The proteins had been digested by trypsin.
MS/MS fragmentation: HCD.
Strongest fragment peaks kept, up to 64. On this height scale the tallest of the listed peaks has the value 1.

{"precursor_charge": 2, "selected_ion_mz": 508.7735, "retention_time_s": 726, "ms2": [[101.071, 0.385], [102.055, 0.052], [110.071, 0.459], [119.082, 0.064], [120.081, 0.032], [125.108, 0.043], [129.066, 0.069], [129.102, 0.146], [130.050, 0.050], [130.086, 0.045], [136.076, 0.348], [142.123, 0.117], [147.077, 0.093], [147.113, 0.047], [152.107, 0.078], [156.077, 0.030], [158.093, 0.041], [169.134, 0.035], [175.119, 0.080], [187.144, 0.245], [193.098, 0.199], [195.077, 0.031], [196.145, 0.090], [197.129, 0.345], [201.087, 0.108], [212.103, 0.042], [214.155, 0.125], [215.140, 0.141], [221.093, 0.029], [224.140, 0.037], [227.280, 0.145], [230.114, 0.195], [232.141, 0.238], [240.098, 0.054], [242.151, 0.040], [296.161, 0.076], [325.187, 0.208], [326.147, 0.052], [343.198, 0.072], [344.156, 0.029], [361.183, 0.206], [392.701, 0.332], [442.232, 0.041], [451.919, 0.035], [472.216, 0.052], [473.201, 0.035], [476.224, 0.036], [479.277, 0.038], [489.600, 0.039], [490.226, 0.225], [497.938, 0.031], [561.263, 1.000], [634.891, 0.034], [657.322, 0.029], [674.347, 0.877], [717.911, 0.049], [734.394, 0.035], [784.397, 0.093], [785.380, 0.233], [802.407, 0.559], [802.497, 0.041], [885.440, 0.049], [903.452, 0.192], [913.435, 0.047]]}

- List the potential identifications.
  #1 LTQIAEEGR 99%

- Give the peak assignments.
  175.119 (y1), 232.141 (y2), 361.183 (y3), 490.226 (y4), 561.263 (y5), 674.347 (y6), 802.407 (y7), 903.452 (y8), 215.140 (b2), 343.198 (b3), 158.093 (y1-NH3), 344.156 (y3-NH3), 472.216 (y4-H2O), 473.201 (y4-NH3), 657.322 (y6-NH3), 784.397 (y7-H2O), 785.380 (y7-NH3), 392.701 (y7-H2O^2), 885.440 (y8-H2O), 197.129 (b2-H2O), 325.187 (b3-H2O), 187.144 (a2), 201.087 (int AE), 212.103 (int TQ-H2O), 214.155 (int QI-CO), 230.114 (int TQ), 242.151 (int QI), 442.232 (int QIAE), 101.071 (immonium Q), 102.055 (immonium E)

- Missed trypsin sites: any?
  None were missed.

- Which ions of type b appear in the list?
  b2 and b3.

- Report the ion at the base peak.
  m/z 561.263 is due to y5, that is, the last 5 residues (AEEGR), charge 1+.

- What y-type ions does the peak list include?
  y1, y2, y3, y4, y5, y6, y7 and y8.